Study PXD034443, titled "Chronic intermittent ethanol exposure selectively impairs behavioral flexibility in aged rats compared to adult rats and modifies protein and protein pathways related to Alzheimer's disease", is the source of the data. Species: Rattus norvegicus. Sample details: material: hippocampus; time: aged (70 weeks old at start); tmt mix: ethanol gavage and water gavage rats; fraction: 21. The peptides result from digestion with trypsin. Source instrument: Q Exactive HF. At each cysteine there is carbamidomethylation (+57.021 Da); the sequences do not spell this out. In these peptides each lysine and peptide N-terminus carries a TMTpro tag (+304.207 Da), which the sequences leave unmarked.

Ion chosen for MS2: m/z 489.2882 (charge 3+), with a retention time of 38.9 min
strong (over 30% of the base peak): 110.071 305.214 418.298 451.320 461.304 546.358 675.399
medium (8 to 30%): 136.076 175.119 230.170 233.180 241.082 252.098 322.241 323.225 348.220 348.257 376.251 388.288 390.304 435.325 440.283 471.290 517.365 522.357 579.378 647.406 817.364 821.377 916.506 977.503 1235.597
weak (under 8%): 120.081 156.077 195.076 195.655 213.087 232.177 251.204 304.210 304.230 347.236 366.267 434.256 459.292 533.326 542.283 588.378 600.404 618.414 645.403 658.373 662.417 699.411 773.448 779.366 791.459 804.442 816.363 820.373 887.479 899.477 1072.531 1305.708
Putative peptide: LEPQDGAK
P(correct): 65%
Lower-ranked matches: LEQPDGAK - 30%
The order of two neighbouring residues is in doubt.
Neutral mass: 1464.843 Da
Ion assignments for the leading candidate: tag ion = 305.214 | a1 = 390.304 | b1 = 418.298 | y1 = 451.320 | y2 = 522.357 | y3 = 579.378 | b5 = 887.479